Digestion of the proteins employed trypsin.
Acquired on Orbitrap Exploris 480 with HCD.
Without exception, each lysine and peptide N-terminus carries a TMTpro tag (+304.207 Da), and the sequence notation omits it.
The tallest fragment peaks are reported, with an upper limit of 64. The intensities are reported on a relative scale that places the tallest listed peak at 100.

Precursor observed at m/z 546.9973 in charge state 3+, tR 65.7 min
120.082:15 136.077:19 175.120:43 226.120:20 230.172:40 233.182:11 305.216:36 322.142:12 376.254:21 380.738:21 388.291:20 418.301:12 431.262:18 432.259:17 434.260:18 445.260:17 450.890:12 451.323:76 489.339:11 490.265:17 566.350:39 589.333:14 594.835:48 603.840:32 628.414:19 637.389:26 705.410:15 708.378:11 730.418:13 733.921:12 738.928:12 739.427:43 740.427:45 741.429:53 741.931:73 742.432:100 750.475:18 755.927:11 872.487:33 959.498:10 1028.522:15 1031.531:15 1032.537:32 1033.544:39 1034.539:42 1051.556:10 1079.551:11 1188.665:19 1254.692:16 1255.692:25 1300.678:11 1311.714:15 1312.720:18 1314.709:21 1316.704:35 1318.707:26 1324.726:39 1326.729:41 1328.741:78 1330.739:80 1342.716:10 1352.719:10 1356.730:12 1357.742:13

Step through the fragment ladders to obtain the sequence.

Precursor neutral mass is 1637.970 Da (m/z 546.9973, charge state 3+).

Here is the y series, read from the C-terminus and starting from water plus a proton (19.018):
y1 451.323: +432.305 = K(+304.21)
y2 566.350: +115.027 = D
y3 637.389: +71.039 = A
y4 750.475: +113.086 = L/I
Last y ion to whole peptide (MH+): 888.50 = a gap (residues unknown)

b series read N-terminus first; origin at a proton (1.007):
b1 376.254: +375.247 = A with the terminal +304.21
b2 489.339: +113.085 = L/I
b? 1188.665: +699.326 = a gap (residues unknown)
Last b ion to whole peptide (MH+, less water): 432.30 = K(+304.21)

Given the precursor mass, the b ion at 489.339 and the y ion at 750.475 break bonds that are 400.17 apart: a gap (residues unknown)

Combined: AL[gap 400.17]LADK. These steps give only the mass of each gap. Any L could be I.

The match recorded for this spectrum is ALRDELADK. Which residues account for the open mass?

Gap 400.17 -> RDE (400.171)
The peptide's calculated mass is 1637.960 Da.

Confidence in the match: very strong
Fragment ions: 305.216: tag ion, 376.254: b(1), 380.738: b(4)^2, 445.260: b(5)^2, 451.323: y(1), 489.339: b(2), 566.350: y(2), 594.835: b(8)^2, 628.414: b(3)-17, 637.389: y(3), 750.475: y(4), 872.487: b(5)-17, 1188.665: b(8)